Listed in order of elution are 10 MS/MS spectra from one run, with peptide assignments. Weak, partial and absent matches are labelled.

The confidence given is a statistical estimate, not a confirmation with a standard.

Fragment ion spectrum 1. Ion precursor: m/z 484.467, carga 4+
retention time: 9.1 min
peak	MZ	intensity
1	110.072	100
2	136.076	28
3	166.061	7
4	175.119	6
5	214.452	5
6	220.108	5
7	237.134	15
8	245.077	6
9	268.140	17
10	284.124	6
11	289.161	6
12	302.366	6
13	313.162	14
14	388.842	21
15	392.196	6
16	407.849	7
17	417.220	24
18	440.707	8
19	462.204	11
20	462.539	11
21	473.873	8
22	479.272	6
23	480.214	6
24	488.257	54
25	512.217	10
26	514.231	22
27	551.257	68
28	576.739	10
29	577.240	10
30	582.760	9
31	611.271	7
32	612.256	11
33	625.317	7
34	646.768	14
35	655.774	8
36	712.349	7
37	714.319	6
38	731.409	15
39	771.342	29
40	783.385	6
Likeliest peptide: ERPAN(-nh3)YGHDEASHAQNR, probability 70%
Precursor neutral mass: 1933.839 Da
Assigned peaks: 110.072: imm(H), 136.076: imm(Y), 175.119: y1, 245.077: DE internal, 268.140: b2-H2O, 289.161: y2, 313.162: y5^2+, 388.842: y10^3+, 392.196: y7^2+, 407.849: y11^3+, 417.220: y3, 462.204: y12^3+, 462.539: y12^3+ iso1, 480.214: precursor-NH3^4+, 488.257: y4, 512.217: b9^2+, 514.231: y9^2+, 551.257: b5, 576.739: b10^2+, 577.240: b10^2+ iso1, 582.760: y10^2+, 611.271: y11^2+, 612.256: b11^2+, 625.317: y5, 646.768: b12-H2O^2+, 655.774: b12^2+, 712.349: y6, 714.319: b6, 771.342: b7, 783.385: y7

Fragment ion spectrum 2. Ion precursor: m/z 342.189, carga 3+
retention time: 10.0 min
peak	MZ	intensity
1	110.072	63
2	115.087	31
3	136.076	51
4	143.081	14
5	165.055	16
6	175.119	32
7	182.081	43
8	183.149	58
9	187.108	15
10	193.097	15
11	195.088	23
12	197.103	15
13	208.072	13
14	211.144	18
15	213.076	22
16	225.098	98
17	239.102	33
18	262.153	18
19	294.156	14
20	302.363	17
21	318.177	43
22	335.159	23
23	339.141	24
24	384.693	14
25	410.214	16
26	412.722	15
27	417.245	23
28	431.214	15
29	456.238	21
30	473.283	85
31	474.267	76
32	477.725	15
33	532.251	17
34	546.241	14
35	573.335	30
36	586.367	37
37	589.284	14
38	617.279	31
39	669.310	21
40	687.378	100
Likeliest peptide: ISHNVGVE(me)R, probability 90%
From protein: Large ribosomal subunit protein bL19 (rplS, Q5ZYH7) | Position in protein: 65-73 | Precursor neutral mass: 1023.545 Da
Assigned peaks: 110.072: imm(H), 175.119: y1, 318.177: y2, 339.141: SHN internal, 412.722: y7^2+, 417.245: y3, 456.238: y8^2+, 474.267: y4, 573.335: y5, 687.378: y6

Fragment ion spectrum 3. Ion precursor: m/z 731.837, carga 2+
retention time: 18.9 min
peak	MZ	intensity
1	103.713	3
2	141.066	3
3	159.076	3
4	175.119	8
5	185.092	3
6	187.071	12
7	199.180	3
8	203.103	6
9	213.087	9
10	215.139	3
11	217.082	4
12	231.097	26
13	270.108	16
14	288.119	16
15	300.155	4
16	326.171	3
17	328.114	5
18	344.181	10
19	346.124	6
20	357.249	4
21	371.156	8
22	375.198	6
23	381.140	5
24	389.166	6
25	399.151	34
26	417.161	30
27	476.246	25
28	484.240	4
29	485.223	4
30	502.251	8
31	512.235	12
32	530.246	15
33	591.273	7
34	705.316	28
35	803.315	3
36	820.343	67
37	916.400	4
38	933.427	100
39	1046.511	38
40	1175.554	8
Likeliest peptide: ADTEIIDNDTGE(me)R, probability 90%
Precursor neutral mass: 1461.659 Da
Assigned peaks: 159.076: a2, 175.119: y1, 187.071: b2, 203.103: TE-CO internal, 213.087: TE-H2O internal, 217.082: DT internal, 231.097: TE internal, 270.108: b3-H2O, 288.119: b3, 326.171: TEI-H2O internal, 328.114: DTE-H2O internal, 344.181: TEI internal, 346.124: DTE internal, 375.198: y3, 389.166: a4, 399.151: b4-H2O, 417.161: b4, 476.246: y4, 502.251: a5, 512.235: b5-H2O, 530.246: b5, 591.273: y5, 705.316: y6, 803.315: y7-NH3, 820.343: y7, 916.400: y8-NH3, 933.427: y8, 1046.511: y9, 1175.554: y10

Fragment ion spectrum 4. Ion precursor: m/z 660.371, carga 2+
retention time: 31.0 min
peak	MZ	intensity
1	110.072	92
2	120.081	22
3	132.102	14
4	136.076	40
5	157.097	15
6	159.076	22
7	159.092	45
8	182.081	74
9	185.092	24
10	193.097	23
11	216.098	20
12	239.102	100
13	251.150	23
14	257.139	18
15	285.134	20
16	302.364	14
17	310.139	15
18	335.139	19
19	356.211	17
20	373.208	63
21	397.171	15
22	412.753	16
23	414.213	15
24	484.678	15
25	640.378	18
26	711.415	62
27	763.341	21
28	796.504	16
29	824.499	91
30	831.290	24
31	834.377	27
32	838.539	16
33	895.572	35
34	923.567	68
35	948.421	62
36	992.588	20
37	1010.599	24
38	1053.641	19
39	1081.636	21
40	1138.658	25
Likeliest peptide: LREQIALVSAGY, probability 99%
Precursor neutral mass: 1318.727 Da
Assigned peaks: 136.076: imm(Y), 159.076: SA internal, 182.081: y1, 216.098: SAG internal, 239.102: y2, 310.139: y3, 356.211: b6^2+, 397.171: y4, 412.753: b7^2+, 640.378: b5, 711.415: b6, 796.504: a7, 824.499: b7, 895.572: a8, 923.567: b8, 992.588: b9-H2O, 1010.599: b9, 1053.641: a10, 1081.636: b10, 1138.658: b11

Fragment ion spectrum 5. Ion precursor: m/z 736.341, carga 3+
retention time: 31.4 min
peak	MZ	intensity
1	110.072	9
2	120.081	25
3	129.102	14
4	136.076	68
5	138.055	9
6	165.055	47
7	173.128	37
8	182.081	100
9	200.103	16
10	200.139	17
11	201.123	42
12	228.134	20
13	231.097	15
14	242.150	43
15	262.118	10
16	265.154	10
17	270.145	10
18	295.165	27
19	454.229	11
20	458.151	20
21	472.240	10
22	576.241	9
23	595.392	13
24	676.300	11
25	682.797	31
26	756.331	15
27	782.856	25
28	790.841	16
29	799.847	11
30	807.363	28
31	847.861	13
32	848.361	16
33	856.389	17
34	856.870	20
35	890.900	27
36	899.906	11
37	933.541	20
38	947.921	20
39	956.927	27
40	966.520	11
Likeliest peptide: ISPATAHEEYHDVNFSNLY, probability 90%
Precursor neutral mass: 2206.001 Da
Assigned peaks: 110.072: imm(H), 120.081: imm(F), 136.076: imm(Y), 173.128: a2, 182.081: y1, 200.139: NL-CO internal, 201.123: b2, 228.134: NL internal, 262.118: NF internal, 270.145: PAT internal, 295.165: y2, 676.300: b12^2+, 756.331: y12-H2O^2+, 782.856: b14^2+, 856.389: b15^2+, 890.900: b16-H2O^2+, 899.906: b16^2+, 947.921: b17-H2O^2+, 956.927: b17^2+

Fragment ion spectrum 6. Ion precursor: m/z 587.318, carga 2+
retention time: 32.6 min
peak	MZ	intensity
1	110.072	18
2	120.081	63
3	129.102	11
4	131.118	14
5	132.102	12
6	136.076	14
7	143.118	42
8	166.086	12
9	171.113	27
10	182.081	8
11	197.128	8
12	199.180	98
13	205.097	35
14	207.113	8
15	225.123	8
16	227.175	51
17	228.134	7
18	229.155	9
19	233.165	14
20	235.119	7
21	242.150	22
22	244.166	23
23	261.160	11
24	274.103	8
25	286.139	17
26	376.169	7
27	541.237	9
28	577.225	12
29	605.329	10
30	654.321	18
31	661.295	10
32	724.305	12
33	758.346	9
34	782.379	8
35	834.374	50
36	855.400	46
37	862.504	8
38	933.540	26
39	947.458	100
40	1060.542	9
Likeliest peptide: LLLGDRPDQF, probability 60%
Precursor neutral mass: 1172.621 Da
Assigned peaks: 120.081: imm(F), 143.118: LG-CO internal, 166.086: y1, 171.113: LG internal, 199.180: a2, 227.175: b2, 286.139: LGD internal, 834.374: y7, 947.458: y8, 1060.542: y9

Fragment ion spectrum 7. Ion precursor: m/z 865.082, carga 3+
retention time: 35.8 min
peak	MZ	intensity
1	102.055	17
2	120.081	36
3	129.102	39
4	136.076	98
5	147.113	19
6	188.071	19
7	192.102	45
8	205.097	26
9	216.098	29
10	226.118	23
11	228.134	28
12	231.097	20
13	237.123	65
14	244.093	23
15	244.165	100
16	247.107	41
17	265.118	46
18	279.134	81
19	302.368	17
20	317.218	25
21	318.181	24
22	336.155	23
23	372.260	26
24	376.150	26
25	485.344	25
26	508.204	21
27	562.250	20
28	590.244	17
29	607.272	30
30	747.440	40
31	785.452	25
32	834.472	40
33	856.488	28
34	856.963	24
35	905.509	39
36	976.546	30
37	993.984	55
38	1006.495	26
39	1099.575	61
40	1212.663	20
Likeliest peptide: YTENVTDATEEQINQ(deam)AANDLKPK, probability 60% / YTENVTDATEEQIN(deam)QAANDLKPK, probability 35%
Same sequence; the site is what is uncertain.
From protein: Cytochrome bd-I ubiquinol oxidase subunit CydA (JBJ86_12405, A0AAN5PJI9) | Position in protein: 363-385 | Precursor neutral mass: 2592.224 Da
Assigned peaks under the best match: 102.055: imm(E), 129.102: y1-H2O, 136.076: imm(Y), 147.113: y1, 216.098: EN-CO internal, 228.134: IN internal, 231.097: TE internal, 237.123: a2, 244.093: EN internal, 244.165: y2, 247.107: b2-H2O, 265.118: b2, 372.260: y3, 376.150: b3-H2O, 485.344: y4, 508.204: b4, 590.244: b5-NH3, 607.272: b5, 785.452: y7, 856.488: y8, 993.984: y18^2+, 1099.575: y10, 1212.663: y11

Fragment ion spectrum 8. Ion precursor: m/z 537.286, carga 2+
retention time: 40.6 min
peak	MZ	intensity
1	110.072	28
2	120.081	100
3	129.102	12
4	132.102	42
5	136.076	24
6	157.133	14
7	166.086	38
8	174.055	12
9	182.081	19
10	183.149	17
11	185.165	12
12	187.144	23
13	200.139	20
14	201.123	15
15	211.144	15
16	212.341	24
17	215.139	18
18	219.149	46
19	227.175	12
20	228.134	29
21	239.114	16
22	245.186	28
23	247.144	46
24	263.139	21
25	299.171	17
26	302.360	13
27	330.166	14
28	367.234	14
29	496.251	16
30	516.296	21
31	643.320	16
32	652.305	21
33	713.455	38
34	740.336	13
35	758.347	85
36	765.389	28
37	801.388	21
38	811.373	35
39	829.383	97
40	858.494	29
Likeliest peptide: HTLSGFDALL, probability 99%
Precursor neutral mass: 1072.557 Da
Assigned peaks: 110.072: imm(H), 120.081: imm(F), 132.102: y1, 187.144: TL-CO internal, 201.123: LS internal, 215.139: TL internal, 227.175: y2-H2O, 239.114: b2, 245.186: y2, 496.251: b5, 643.320: b6, 740.336: b7-H2O, 758.347: b7, 801.388: a8, 811.373: b8-H2O, 829.383: b8

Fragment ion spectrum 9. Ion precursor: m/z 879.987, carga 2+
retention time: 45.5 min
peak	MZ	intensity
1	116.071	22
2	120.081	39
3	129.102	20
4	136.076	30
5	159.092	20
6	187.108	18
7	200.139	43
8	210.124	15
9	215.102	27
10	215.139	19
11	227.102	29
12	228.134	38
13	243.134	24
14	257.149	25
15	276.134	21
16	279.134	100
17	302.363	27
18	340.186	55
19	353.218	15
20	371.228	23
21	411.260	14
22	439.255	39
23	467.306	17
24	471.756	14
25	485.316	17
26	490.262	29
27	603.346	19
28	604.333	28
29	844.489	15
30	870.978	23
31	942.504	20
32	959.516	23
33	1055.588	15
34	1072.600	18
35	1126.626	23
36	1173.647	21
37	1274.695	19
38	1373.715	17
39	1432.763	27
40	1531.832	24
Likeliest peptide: QVVGTTTLDQIITE(me)GR(me), probability 85%
From protein: Protein HflK (hflK, A0A378K252) | Position in protein: 171-186 | Precursor neutral mass: 1757.959 Da
Assigned peaks: 200.139: a2, 210.124: b2-H2O, 228.134: b2, 490.262: y4, 603.346: y5, 844.489: y7, 870.978: precursor-H2O^2+, 959.516: y8, 1072.600: y9, 1173.647: y10, 1274.695: y11, 1432.763: y13, 1531.832: y14

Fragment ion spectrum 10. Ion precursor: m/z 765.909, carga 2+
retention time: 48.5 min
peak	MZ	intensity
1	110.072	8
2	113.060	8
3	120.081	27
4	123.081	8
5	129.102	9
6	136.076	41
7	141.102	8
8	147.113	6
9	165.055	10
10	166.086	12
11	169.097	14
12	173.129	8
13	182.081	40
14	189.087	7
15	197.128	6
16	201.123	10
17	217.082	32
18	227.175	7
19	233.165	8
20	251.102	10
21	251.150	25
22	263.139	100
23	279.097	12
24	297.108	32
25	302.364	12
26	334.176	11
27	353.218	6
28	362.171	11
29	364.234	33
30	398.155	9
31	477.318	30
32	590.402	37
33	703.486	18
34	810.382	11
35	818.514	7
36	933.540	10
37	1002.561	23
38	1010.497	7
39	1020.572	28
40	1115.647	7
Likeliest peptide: IHLLIIDDSLTDY, probability 99%
From protein: Uncharacterized protein (Q8RNN8) | Position in protein: 98-110 | Precursor neutral mass: 1529.803 Da
Assigned peaks: 110.072: imm(H), 136.076: imm(Y), 173.129: SL-CO internal, 182.081: y1, 189.087: TD-CO internal, 201.123: SL internal, 217.082: TD internal, 227.175: LL internal, 251.150: b2, 279.097: y2-H2O, 297.108: y2, 364.234: b3, 398.155: y3, 477.318: b4, 590.402: b5, 703.486: b6, 818.514: b7, 933.540: b8, 1002.561: b9-H2O, 1020.572: b9, 1115.647: b10-H2O

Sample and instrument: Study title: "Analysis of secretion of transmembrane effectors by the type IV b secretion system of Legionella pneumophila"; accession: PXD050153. The analysed material came from Legionella pneumophila. Sucrose gradient membrane fractionation into 12 fractions, optional 8 M urea extraction, SDS-PAGE, in-gel trypsin/chymotrypsin digestion; Easy-nLC 1200 reversed phase 57 or 87 min gradient, Q Exactive HF data-dependent HCD. The proteins underwent trypsin digestion. Spectra were acquired by HCD fragmentation.